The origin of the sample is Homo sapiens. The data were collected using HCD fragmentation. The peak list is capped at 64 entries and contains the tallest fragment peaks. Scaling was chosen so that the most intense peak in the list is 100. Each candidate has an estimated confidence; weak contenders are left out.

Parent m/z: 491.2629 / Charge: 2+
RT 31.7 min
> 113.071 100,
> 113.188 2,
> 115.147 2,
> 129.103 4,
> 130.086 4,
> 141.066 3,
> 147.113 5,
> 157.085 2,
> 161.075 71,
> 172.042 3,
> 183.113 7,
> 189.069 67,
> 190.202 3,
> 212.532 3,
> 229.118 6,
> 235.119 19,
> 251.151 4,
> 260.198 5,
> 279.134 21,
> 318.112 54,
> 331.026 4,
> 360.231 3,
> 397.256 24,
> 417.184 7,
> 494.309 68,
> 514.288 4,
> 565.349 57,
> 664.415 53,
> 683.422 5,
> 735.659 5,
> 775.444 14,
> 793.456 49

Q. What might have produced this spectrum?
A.
  GMEVAPHLK	high, 99%

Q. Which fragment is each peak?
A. 147.113 = y1, 260.198 = y2, 397.256 = y3, 494.309 = y4, 565.349 = y5, 664.415 = y6, 793.456 = y7, 189.069 = b2, 318.112 = b3, 417.184 = b4, 129.103 = y1-18, 130.086 = y1-17, 775.444 = y7-18, 161.075 = a2, 229.118 = internal-EV, 235.119 = internal-PH, 251.151 = internal-HL

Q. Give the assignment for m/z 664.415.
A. That's y6 at m/z 664.415, in other words the last 6 residues (VAPHLK), charge 1+.

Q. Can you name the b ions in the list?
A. b2, b3 and b4.